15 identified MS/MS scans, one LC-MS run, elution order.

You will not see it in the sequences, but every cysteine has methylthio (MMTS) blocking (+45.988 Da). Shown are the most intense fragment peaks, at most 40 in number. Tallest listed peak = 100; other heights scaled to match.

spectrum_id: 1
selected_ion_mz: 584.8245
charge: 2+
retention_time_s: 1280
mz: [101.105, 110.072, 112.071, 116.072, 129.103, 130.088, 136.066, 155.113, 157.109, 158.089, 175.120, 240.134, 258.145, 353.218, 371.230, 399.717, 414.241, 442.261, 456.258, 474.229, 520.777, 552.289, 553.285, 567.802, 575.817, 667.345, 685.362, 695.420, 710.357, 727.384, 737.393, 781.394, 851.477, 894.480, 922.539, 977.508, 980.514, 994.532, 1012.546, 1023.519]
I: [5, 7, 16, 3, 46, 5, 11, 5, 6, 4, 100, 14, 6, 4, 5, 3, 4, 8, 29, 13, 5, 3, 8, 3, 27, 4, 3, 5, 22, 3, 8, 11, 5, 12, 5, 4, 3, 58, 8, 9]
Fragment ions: 175.120: y(1); 474.229: y(4); 727.384: y(6); 399.717: y(7)^2; 456.258: y(8)^2; 520.777: y(9)^2; 258.145: b(2); 371.230: b(3); 442.261: b(4); 695.420: b(6); 994.532: b(9); 157.109: y(1)-H2O; 158.089: y(1)-NH3; 710.357: y(6)-NH3; 781.394: y(7)-NH3; 894.480: y(8)-NH3; 1023.519: y(9)-NH3; 240.134: b(2)-H2O; 353.218: b(3)-H2O; 977.508: b(9)-NH3; 575.817: prec-H2O^2
Sequence: KELAPRPSDR
Confidence in the match: 99%
Also possible: none close

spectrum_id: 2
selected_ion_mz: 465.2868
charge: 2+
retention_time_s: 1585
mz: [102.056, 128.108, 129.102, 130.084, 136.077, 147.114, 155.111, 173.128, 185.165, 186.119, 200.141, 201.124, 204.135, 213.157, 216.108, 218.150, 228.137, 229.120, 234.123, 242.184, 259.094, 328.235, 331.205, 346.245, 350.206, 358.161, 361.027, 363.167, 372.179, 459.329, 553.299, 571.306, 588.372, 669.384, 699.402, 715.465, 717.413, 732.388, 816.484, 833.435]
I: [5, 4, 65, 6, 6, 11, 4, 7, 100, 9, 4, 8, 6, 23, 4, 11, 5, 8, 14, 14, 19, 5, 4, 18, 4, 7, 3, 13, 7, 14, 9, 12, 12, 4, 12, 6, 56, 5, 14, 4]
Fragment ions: 147.114: y(1); 218.150: y(2); 346.245: y(3); 459.329: y(4); 588.372: y(5); 717.413: y(6); 816.484: y(7); 213.157: b(2); 129.102: y(1)-H2O; 200.141: y(2)-H2O; 201.124: y(2)-NH3; 328.235: y(3)-H2O; 699.402: y(6)-H2O; 350.206: y(6)-H2O^2; 185.165: a(2); 229.120: int VE; 259.094: int EE; 358.161: int VEE; 372.179: int EEI; 102.056: imm. E
Sequence: LVEEIKAK
Confidence in the match: 99%
Also possible: none close

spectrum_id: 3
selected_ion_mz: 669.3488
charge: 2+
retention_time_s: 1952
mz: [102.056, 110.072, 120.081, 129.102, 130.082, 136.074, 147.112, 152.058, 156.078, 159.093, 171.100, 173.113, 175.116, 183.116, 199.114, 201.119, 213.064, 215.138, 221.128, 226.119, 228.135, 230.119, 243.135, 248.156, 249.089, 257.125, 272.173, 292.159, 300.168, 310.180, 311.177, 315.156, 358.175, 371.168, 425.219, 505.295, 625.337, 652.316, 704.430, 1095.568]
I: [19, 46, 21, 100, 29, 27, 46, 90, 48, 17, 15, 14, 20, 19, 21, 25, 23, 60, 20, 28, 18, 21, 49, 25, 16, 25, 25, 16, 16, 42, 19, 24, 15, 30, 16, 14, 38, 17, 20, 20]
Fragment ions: 147.112: y(1); 248.156: y(2); 505.295: y(4); 1095.568: y(9); 243.135: b(2); 129.102: y(1)-H2O; 652.316: b(6)-H2O; 215.138: a(2); 136.074: imm. Y
Sequence: IEEANIYKETK
Confidence in the match: 90%
Also possible: none close

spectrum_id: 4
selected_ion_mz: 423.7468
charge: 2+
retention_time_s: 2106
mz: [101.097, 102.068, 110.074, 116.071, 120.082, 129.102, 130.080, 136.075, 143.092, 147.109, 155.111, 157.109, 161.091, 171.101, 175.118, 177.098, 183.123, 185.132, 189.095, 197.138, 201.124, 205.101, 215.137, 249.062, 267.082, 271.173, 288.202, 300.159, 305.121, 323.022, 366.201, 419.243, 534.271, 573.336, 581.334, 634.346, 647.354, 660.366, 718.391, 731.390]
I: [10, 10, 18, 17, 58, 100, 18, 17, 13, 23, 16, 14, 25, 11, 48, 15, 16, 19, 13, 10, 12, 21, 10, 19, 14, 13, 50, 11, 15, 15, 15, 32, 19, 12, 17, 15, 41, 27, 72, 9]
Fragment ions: 175.118: y(1); 288.202: y(2); 419.243: y(3); 534.271: y(4); 647.354: y(5); 718.391: y(6); 157.109: y(1)-H2O
Sequence: KALDMIR
Confidence in the match: 99%
Also possible: none close

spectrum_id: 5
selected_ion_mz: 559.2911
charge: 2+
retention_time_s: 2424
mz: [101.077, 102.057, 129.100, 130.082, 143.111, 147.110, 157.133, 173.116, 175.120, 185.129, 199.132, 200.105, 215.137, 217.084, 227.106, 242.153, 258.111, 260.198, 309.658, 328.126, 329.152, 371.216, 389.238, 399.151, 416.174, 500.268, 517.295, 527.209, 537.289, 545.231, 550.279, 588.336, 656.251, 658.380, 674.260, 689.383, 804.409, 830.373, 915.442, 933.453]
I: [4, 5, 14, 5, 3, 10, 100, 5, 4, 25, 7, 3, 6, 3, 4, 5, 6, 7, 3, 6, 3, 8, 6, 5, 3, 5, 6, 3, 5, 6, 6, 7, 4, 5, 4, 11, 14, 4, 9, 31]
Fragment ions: 147.110: y(1); 260.198: y(2); 389.238: y(3); 517.295: y(4); 588.336: y(5); 689.383: y(6); 804.409: y(7); 933.453: y(8); 185.129: b(2); 500.268: y(4)-NH3; 915.442: y(8)-H2O; 157.133: a(2); 550.279: prec-H2O^2; 217.084: int DT; 416.174: int DTAQ
Sequence: AIEDTAQELK
Confidence in the match: 99%
Also possible: none close

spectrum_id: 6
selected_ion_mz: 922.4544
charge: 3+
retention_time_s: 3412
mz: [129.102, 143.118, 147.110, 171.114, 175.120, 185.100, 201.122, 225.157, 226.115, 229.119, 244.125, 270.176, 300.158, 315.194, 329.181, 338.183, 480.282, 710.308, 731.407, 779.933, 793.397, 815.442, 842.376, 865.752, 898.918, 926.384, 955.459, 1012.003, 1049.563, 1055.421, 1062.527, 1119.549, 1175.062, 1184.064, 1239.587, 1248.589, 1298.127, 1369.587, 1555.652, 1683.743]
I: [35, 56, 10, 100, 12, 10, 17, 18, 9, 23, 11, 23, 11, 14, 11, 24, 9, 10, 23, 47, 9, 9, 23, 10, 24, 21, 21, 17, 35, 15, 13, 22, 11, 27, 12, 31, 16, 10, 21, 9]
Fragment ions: 175.120: y(1); 338.183: y(2); 710.308: y(5); 926.384: y(7); 1055.421: y(8); 1369.587: y(11); 1555.652: y(13); 1683.743: y(14); 842.376: y(14)^2; 898.918: y(15)^2; 955.459: y(16)^2; 1012.003: y(17)^2; 1062.527: y(18)^2; 1119.549: y(19)^2; 1184.064: y(20)^2; 1248.589: y(21)^2; 1298.127: y(22)^2; 865.752: y(22)^3; 171.114: b(2); 1175.062: y(20)-H2O^2; 1239.587: y(21)-H2O^2; 143.118: a(2); 201.122: int VE-CO; 229.119: int VE; 300.158: int AVE; 329.181: int NTL
Sequence: VAVEENTLIIKGEGEKESENEEYR
Confidence in the match: 99%
Also possible: none close

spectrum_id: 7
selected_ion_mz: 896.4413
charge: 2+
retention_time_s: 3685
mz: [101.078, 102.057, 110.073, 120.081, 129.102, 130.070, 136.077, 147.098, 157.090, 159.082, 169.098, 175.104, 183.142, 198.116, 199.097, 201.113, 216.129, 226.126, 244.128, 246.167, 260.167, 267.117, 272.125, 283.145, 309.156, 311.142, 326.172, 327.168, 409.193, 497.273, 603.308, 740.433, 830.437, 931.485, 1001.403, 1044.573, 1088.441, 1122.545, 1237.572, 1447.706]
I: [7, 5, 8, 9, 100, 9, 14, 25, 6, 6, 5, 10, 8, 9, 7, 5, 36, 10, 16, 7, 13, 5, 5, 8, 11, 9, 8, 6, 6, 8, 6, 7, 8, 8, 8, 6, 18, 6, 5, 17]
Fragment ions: 603.308: y(5); 830.437: y(7); 1122.545: y(9); 1237.572: y(10); 1447.706: y(12); 129.102: y(1)-H2O; 327.168: b(3)-H2O; 102.057: a(1); 136.077: imm. Y
Sequence: (ac)-SSKPLDYENLNENVK
Confidence in the match: 90%
Also possible: none close

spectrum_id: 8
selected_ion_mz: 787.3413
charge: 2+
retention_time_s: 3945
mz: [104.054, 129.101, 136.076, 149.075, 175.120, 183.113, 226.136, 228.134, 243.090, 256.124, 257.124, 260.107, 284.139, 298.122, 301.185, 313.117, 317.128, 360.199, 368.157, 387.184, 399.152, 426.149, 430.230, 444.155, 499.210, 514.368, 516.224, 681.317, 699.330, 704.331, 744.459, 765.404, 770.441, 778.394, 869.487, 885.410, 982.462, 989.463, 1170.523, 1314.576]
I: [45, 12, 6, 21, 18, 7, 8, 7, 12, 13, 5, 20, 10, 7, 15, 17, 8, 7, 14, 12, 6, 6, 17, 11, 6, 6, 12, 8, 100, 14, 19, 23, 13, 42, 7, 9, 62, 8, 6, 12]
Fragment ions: 301.185: y(3); 430.230: y(4); 699.330: y(7); 885.410: y(8); 982.462: y(9); 1170.523: y(11); 1314.576: y(13); 260.107: b(2); 317.128: b(3); 129.101: y(1)-H2O; 681.317: y(7)-H2O; 444.155: b(5)-NH3; 284.139: int PW; 399.152: int PGDE; 104.054: imm. M
Sequence: MQGSGMPWPGDEGPK
Confidence in the match: 99%
Also possible: none close

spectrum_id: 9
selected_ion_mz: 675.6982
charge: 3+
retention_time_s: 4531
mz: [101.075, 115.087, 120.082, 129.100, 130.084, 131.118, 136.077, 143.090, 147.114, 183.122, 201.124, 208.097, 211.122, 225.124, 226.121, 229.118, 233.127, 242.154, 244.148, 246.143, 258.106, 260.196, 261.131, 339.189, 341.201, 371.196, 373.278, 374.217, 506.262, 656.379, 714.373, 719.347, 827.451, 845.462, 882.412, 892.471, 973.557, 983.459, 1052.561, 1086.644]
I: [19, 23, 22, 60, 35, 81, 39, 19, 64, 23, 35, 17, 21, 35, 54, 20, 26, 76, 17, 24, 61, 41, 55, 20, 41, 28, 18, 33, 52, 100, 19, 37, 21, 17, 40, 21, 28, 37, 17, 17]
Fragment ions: 147.114: y(1); 260.196: y(2); 373.278: y(3); 845.462: y(7); 973.557: y(8); 1086.644: y(9); 656.379: y(11)^2; 892.471: y(15)^2; 242.154: b(2); 371.196: b(3); 130.084: y(1)-NH3; 827.451: y(7)-H2O; 225.124: b(2)-NH3
Sequence: LQEVEDPQIKDDEILIK
Confidence in the match: 99%
Also possible: none close

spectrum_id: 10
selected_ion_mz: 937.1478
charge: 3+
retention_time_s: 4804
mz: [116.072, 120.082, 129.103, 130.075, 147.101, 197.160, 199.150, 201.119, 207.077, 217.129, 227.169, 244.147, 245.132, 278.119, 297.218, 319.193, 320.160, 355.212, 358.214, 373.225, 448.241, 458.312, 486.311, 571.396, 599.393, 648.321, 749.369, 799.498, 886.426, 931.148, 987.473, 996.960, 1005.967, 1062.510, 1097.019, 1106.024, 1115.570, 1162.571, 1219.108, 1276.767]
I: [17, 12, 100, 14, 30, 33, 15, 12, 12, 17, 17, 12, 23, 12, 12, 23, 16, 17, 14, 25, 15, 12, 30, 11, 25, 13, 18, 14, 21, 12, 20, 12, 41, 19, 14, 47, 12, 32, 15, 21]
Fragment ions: 448.241: y(4); 648.321: y(6); 749.369: y(7); 886.426: y(8); 987.473: y(9); 1115.570: y(10); 1005.967: y(19)^2; 1062.510: y(20)^2; 1106.024: y(21)^2; 1162.571: y(22)^2; 1219.108: y(23)^2; 373.225: b(3); 486.311: b(4); 599.393: b(5); 129.103: y(1)-H2O; 996.960: y(19)-H2O^2; 1097.019: y(21)-H2O^2; 571.396: a(5); 931.148: prec-H2O^3; 245.132: int ML; 358.214: int MLL; 120.082: imm. F
Sequence: KMLLLSLGTGTTSEFDKTHTAEETAK
Confidence in the match: 90%
Also possible: none close

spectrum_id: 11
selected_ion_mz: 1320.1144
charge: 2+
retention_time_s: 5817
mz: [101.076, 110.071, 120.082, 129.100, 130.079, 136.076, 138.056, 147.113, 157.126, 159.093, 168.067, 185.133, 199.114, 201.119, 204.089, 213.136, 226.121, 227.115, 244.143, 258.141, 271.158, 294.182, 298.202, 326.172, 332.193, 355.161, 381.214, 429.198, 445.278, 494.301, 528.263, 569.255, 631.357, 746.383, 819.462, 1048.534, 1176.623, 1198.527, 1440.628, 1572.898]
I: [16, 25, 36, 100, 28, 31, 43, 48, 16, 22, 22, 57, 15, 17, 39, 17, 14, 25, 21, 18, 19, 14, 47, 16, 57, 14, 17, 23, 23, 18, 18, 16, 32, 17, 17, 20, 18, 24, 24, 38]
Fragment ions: 147.113: y(1); 332.193: y(3); 445.278: y(4); 631.357: y(5); 746.383: y(6); 1198.527: b(10); 1440.628: b(13); 355.161: int PEQ; 569.255: int PEQVD; 120.082: imm. F; 136.076: imm. Y; 159.093: imm. W
Sequence: GGRPEFYFEDGANPEQVDWIGQK
Confidence in the match: 90%
Also possible: none close

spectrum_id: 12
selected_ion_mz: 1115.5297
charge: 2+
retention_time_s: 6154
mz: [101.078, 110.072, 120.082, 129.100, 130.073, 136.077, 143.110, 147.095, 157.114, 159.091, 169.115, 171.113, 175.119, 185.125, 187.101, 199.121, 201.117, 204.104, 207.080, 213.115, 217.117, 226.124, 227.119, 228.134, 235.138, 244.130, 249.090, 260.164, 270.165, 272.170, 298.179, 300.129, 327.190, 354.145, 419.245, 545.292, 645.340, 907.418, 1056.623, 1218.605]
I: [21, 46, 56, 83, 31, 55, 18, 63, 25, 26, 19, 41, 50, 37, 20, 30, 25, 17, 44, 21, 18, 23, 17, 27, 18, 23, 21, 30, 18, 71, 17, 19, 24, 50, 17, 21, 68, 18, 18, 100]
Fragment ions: 175.119: y(1); 419.245: y(3); 645.340: y(5); 907.418: y(7); 1218.605: y(10); 171.113: b(2); 110.072: imm. H
Sequence: VAVQM(ox)NDTHPTLCIPELMR
Confidence in the match: 90%
Also possible: none close

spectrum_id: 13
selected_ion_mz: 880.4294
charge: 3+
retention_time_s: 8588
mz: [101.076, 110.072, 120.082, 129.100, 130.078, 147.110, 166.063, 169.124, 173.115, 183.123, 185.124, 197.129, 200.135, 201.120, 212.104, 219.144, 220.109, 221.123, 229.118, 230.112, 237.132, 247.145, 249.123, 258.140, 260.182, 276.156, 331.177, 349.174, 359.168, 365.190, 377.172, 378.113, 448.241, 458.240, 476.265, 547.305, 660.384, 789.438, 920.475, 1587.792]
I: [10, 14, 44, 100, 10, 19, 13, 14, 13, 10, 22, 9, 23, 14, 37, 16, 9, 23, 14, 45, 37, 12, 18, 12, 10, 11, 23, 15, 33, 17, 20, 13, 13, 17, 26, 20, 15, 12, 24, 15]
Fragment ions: 147.110: y(1); 276.156: y(2); 476.265: y(4); 547.305: y(5); 660.384: y(6); 789.438: y(7); 920.475: y(8); 1587.792: y(14); 230.112: b(3); 129.100: y(1)-H2O; 258.140: y(2)-H2O; 212.104: b(3)-H2O; 359.168: b(4)-H2O; 458.240: b(5)-H2O; 197.129: int PV; 201.120: int SL; 229.118: int ID; 247.145: int FV; 249.123: int TF; 378.113: int IDC; 120.082: imm. F
Sequence: GATFVIDCAKPVEDNIMEIASLEK
Confidence in the match: 90%
Also possible: none close

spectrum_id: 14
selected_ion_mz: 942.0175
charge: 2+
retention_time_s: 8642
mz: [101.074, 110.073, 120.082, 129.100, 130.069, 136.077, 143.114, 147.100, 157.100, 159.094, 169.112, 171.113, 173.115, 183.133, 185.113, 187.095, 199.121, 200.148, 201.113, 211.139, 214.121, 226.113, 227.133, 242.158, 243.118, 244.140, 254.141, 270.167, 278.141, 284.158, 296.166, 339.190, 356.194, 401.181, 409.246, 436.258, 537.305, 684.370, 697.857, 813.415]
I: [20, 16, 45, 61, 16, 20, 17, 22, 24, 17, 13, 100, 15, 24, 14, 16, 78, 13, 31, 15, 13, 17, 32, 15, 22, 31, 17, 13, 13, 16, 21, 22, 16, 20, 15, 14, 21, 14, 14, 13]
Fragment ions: 409.246: b(4); 537.305: b(5); 684.370: b(6); 813.415: b(7); 697.857: b(12)-NH3^2; 171.113: a(2); 356.194: int IQN; 436.258: int PPLQ; 120.082: imm. F
Sequence: TPPLQFEKDIQNLLGVA
Confidence in the match: 90%
Also possible: none close

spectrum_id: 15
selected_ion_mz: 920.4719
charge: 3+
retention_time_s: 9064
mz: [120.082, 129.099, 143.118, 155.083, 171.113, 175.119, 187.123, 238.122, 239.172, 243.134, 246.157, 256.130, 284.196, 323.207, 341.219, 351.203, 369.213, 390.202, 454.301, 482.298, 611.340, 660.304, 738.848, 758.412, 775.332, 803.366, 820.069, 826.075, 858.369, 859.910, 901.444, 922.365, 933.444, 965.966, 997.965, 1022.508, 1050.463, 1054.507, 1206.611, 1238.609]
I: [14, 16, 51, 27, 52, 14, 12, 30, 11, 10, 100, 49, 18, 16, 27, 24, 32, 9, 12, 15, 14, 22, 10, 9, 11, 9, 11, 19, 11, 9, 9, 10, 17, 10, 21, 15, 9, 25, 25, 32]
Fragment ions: 175.119: y(1); 246.157: y(2); 660.304: y(6); 775.332: y(7); 922.365: y(8); 1050.463: y(9); 738.848: y(13)^2; 803.366: y(14)^2; 859.910: y(15)^2; 933.444: y(16)^2; 997.965: y(17)^2; 1054.507: y(18)^2; 1238.609: y(22)^2; 826.075: y(22)^3; 171.113: b(2); 284.196: b(3); 858.369: y(8)-CH4SO; 901.444: y(16)-CH4SO^2; 965.966: y(17)-CH4SO^2; 1022.508: y(18)-CH4SO^2; 1206.611: y(22)-CH4SO^2; 143.118: a(2); 155.083: int PG; 243.134: int LE; 256.130: int PGT; 369.213: int IPGT; 390.202: int LEF; 482.298: int PGTIL; 611.340: int PGTILE; 120.082: imm. F
Sequence: GIIPGTILEFLEGQLQKM(ox)DNNADAR
Confidence in the match: 99%
Also possible: none close

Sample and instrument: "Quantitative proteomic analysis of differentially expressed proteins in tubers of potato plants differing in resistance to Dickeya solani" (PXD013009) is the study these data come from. The biological material was derived from Solanum tuberosum. Protease used: trypsin. Instrument for these spectra: Q Exactive.